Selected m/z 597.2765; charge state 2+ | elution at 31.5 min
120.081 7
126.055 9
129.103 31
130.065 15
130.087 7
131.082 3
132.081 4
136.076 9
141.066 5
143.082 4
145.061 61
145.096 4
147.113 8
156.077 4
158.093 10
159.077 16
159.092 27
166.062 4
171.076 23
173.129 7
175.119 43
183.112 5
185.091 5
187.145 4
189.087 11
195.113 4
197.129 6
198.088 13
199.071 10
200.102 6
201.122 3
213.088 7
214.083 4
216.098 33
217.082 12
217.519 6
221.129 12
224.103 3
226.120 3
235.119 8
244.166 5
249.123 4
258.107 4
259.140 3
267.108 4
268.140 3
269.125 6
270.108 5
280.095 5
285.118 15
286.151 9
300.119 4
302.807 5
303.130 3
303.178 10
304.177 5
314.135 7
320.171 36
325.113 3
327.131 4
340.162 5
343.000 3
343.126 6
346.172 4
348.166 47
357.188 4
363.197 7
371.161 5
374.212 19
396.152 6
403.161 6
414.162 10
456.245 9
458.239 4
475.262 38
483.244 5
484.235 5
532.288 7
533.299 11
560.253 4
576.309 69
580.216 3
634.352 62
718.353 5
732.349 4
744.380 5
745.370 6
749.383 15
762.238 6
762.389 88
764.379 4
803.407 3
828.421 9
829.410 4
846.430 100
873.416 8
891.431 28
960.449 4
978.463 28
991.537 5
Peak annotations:
mz,ion
131.082,AS-CO internal
141.066,AS-H2O internal
145.061,b2
158.093,y1-NH3
159.077,AS internal
159.092,imm W
175.119,y1
189.087,SE-CO internal
198.088,b3-H2O
199.071,SE-H2O internal
200.102,AQ internal
216.098,b3
217.082,SE internal
285.118,b4-H2O
286.151,y2-NH3
303.130,b4
303.178,y2
357.188,y3-NH3
374.212,y3
403.161,SEW internal
414.162,b5-H2O
458.239,y4-NH3
475.262,y4
576.309,y5
744.380,y6-H2O
745.370,y6-NH3
762.389,y6
873.416,y7-H2O
891.431,y7
960.449,y8-H2O
978.463,y8
Candidates, best first: {"SGASEWTTAQR": "90%"}
Modifications: none
Calculated mass: 1192.5473 Da
Precursor error: -7.4 ppm
Share of listed intensity explained: 48%
Cleavages seen: 9 of 10
Neutral mass: 1192.538 Da
Residues the ladder does not order: S1-G2

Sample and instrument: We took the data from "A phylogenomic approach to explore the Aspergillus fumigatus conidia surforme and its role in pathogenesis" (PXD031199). The sample: material: conidial surface peptides (trypsin shaving); medium: potato dextrose agar. For digestion, trypsin was used. Tandem mass spectra were obtained on Q Exactive HF.